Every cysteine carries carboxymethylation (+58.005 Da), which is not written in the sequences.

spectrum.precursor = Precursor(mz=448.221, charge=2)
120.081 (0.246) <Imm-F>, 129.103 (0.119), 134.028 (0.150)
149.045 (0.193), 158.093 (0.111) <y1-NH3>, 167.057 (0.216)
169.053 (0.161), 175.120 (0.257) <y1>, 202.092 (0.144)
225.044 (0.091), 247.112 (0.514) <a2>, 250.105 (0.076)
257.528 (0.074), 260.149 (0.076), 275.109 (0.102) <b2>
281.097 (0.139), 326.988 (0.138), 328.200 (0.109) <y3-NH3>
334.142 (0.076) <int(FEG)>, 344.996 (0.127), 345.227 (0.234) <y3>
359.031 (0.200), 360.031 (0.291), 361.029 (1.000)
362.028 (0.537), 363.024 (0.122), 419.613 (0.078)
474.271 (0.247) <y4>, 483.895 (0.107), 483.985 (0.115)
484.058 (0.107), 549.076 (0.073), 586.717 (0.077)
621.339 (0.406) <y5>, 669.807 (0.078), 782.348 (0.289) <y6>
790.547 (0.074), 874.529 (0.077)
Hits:
1) LCFEGLR (prob. 99%)
Mods: only the fixed ones
Theoretical neutral mass: 894.4269 Da
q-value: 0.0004
Neutral mass: 894.427 Da
Residues whose order the peaks leave open: G5-L6

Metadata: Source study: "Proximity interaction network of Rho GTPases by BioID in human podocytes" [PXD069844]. The biological source of the sample is Homo sapiens. Sample conditions: material: immortalized podocytes, streptavidin pulldown; treatment: BioID bait Cdc42; genotype: nucleotide-free mutant. The digesting enzyme was trypsin. Instrument of acquisition: Orbitrap Fusion.